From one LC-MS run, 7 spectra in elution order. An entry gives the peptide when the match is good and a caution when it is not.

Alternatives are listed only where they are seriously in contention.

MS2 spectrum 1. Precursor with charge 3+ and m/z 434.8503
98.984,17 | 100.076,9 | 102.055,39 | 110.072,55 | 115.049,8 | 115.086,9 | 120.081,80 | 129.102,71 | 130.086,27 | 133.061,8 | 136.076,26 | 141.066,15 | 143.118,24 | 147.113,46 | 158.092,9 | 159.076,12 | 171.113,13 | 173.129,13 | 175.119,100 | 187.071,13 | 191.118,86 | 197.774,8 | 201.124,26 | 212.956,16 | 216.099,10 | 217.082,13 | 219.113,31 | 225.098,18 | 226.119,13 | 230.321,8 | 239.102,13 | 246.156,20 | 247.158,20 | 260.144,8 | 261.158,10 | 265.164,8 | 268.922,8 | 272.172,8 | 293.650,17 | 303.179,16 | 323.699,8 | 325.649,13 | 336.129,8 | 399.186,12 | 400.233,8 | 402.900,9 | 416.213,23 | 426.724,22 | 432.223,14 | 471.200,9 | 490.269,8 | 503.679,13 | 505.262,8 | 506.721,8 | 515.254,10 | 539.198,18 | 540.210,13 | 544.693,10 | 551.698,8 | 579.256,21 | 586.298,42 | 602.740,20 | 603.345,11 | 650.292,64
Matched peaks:
175.119,y1 +R
303.179,y2 +Q
432.223,y3 +E
579.256,y4 +M(ox)
650.292,y5 +A
325.649,y5 2+
216.099,b2 +NT
158.092,y1-NH3
515.254,y4-CH4SO
586.298,y5-CH4SO
293.650,y5-CH4SO 2+
102.055,imm(E)
136.076,imm(Y)
Interpretation: NTSYEGAM(ox)EQR selected as M+1
How sure: 65%
Close rivals: N(deam)TSYEGAM(ox)EQR (prob. 25%)

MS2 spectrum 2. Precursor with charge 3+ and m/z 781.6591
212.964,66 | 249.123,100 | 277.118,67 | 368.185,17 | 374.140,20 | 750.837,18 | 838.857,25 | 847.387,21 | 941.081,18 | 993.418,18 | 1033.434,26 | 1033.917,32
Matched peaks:
1033.434,y17 2+
277.118,b2 +FE
1033.917,b17 2+
838.857,y14-NH3 2+
249.123,a2
374.140,internal-EPM(ox)
Interpretation: FEENEEPM(ox)ETDQNAKEEEK selected as M+1
How sure: 55%
Close rivals: something else (prob. 45%)

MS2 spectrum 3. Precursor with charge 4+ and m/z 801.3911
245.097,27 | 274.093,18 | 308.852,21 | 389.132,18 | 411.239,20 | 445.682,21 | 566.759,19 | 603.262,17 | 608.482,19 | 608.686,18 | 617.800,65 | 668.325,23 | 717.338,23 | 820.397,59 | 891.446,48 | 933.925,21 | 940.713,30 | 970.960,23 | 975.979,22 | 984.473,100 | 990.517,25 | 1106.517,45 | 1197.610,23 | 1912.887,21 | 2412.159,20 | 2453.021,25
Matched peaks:
820.397,y8
891.446,y9 +A
990.517,y10 +V
617.800,y12 2+ +PM(ox)
668.325,y13 2+ +T
984.473,b19 2+
1106.517,b21 2+ +PM(ox)
245.097,internal-PM(ox)
Interpretation: SGEEEGARPSEGRPVQVTTPM(ox)VASSEAAVEK selected as M+1
How sure: 60%
Close rivals: something else (prob. 40%)

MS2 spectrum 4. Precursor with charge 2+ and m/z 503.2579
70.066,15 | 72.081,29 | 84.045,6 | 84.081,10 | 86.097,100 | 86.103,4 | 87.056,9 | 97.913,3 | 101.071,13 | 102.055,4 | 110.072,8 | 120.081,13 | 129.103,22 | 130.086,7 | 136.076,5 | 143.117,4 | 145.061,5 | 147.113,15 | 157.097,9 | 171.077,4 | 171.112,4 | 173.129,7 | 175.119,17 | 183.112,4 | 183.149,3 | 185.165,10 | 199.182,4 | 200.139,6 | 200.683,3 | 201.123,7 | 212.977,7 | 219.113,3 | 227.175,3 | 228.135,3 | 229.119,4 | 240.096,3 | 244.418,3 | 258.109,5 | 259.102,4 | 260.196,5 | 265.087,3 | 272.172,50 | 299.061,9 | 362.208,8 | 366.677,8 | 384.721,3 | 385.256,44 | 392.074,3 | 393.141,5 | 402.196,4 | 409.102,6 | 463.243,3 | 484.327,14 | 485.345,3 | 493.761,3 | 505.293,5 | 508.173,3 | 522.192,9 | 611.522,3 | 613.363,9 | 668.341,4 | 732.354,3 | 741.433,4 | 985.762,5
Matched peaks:
175.119,y1 +R
272.172,y2 +P
385.256,y3 +L
484.327,y4 +V
613.363,y5 +E
741.433,y6 +Q
265.087,b2 +IC(triox)
393.141,b3 +Q
522.192,b4 +E
362.208,y6-H2O 2+
201.123,internal-EV-CO
229.119,internal-EV
258.109,internal-QE
409.102,internal-C(triox)QE
508.173,internal-C(triox)QEV
70.066,imm(P)
72.081,imm(V)
84.045,imm(E-H2O)
86.097,imm(L/I)
101.071,imm(Q)
102.055,imm(E)
Interpretation: IC(triox)QEVLPR
How sure: 90%

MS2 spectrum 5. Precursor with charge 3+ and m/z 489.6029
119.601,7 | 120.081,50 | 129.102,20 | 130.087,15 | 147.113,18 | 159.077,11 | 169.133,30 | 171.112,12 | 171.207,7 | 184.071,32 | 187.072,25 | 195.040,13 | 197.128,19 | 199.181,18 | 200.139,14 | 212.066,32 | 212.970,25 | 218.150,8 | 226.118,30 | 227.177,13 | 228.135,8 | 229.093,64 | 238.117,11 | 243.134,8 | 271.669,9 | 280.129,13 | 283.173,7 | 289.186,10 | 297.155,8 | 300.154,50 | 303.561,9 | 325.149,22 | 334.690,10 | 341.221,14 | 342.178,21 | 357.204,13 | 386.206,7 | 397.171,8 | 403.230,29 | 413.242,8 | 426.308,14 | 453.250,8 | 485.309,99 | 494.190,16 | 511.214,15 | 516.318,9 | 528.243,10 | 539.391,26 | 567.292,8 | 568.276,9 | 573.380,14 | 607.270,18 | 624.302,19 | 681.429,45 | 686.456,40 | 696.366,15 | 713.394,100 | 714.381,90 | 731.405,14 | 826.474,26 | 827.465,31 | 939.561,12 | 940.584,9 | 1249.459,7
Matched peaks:
147.113,y1 +K
218.150,y2 +A
289.186,y3 +A
403.230,y4 +N
516.318,y5 +L
713.394,y7 +NT(-h2o)
357.204,y7 2+
826.474,y8 +I
939.561,y9 +L
229.093,b2 +NN
342.178,b3 +L
528.243,b5 +GE
129.102,y1-H2O
130.087,y1-NH3
200.139,y2-H2O
386.206,y4-NH3
696.366,y7-NH3
212.066,b2-NH3
325.149,b3-NH3
511.214,b5-NH3
624.302,b6-NH3
300.154,internal-LGE
341.221,internal-LIN
413.242,internal-LGEL
Interpretation: NNLGELINT(-h2o)LNAAK
How sure: 85%
Close rivals: something else (prob. 15%)

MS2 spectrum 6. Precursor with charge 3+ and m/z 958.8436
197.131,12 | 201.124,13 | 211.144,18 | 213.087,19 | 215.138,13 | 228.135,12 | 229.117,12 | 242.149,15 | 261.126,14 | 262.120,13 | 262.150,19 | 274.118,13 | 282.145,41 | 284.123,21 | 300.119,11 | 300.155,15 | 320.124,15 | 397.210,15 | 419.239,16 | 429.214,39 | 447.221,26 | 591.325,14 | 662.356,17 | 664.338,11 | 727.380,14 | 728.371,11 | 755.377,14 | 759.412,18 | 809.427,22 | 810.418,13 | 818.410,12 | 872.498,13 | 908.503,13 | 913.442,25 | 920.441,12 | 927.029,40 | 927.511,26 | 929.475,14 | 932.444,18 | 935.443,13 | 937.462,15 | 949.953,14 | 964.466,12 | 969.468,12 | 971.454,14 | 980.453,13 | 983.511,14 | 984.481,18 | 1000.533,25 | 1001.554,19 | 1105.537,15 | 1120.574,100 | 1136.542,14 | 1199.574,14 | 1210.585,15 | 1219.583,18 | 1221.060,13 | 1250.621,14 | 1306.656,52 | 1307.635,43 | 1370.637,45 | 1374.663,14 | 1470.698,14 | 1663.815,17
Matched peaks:
419.239,y3 +PFR
591.325,y5 +TA
662.356,y6 +A
809.427,y7 +F
908.503,y8 +V
1120.574,y10 +PD
1306.656,y12 +GE
759.412,b7
872.498,b8 +I
727.380,b14 2+
228.135,internal-GLG
242.149,internal-GAL
284.123,internal-GEP
300.155,internal-IAD
397.210,internal-PIAD
Interpretation: KNQFGALIQPIADGLGEPDVFATAPFR selected as M+2
How sure: 85%
Close rivals: something else (prob. 15%)

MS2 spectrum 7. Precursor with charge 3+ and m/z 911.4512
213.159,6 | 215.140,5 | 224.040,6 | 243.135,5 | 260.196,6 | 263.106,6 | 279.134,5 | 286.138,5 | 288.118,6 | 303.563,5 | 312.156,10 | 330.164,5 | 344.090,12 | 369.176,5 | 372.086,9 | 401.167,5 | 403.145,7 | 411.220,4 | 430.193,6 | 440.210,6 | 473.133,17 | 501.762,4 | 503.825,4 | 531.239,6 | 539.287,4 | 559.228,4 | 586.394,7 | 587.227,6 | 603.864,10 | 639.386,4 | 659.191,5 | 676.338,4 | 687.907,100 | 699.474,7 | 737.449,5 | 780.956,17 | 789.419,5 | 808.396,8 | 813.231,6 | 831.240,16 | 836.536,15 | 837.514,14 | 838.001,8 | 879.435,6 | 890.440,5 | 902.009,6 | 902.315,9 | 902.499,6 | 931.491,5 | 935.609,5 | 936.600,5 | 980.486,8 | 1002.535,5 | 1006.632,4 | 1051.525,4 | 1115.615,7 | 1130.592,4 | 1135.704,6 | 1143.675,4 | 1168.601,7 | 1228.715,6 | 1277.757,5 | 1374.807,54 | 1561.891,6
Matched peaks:
260.196,y2 +LK
586.394,y6
699.474,y7 +L
836.536,y8 +H
935.609,y9 +V
1006.632,y10 +A
503.825,y10 2+
1135.704,y11 +E
603.864,y12 2+ +A
1277.757,y13 +A
639.386,y13 2+
1374.807,y14 +P
687.907,y14 2+
737.449,y15 2+ +V
780.956,y16 2+ +S
837.514,y17 2+ +I
902.009,y18 2+ +E
1130.592,y23 2+
372.086,b3 +C(triox)GY
473.133,b4 +T
659.191,b6 +GE
831.240,b8 +DG
813.231,b8-H2O
344.090,a3
215.140,internal-EI-CO
243.135,internal-EI
286.138,internal-GVE
288.118,internal-TGE
312.156,internal-EIS-H2O
330.164,internal-EIS
369.176,internal-PAAE
401.167,internal-EDGV
403.145,internal-TGED
440.210,internal-PAAEA
Interpretation: C(triox)GYTGEDGVEISVPAAEAVHLAAALLK
How sure: 85%
Close rivals: something else (prob. 15%)

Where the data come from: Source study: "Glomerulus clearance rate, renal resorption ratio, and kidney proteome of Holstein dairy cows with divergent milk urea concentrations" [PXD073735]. The sample was taken from Bos taurus. Recorded for this sample: strain: German Holstein; material: kidney cortex and medulla; medium: total mixed ration, 15% crude protein. For digestion, trypsin was used. Instrument for these spectra: Q Exactive HF.